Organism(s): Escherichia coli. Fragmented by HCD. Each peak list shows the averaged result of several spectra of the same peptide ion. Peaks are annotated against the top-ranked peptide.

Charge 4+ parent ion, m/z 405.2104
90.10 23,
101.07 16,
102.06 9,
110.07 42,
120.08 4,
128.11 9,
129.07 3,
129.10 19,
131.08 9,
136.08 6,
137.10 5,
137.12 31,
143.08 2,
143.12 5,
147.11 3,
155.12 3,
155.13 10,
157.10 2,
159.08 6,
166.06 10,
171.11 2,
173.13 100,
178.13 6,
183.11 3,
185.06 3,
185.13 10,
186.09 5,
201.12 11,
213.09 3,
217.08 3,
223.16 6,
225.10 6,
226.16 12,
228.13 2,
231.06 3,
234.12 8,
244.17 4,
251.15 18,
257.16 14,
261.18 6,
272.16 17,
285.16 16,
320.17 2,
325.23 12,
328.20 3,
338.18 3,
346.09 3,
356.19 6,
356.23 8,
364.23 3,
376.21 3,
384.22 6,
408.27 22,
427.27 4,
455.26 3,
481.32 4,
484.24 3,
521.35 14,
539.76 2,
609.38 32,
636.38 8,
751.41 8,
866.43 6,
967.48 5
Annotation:
y1: 185.13
y2: 272.16
y3: 408.27
y4: 521.35
y4^2: 261.18
y5: 636.38
y6: 751.41
y6^2: 376.21
y7: 866.43
y8: 967.48
y8^2: 484.24
b3: 364.23
y9-H2O^2: 539.76
int. LHS-H2O: 320.17
int. LHS: 338.18
int. DDD: 346.09
imm E: 102.06
imm H: 110.07
Possible peptides:
1. ILHSAETDDDLK[Label:13C(6)15N(2)]SR[Label:13C(6)15N(4)] (almost certain, 98%)
Elemental formula: C54[13C]12H110N14[15N]6O26
Calculated monoisotopic mass: 1616.8125 Da
Matched intensity: 26%
Bond coverage: 9 of 13
Organism: Escherichia coli
Stretches of unproven order: I1-H3, S4-E6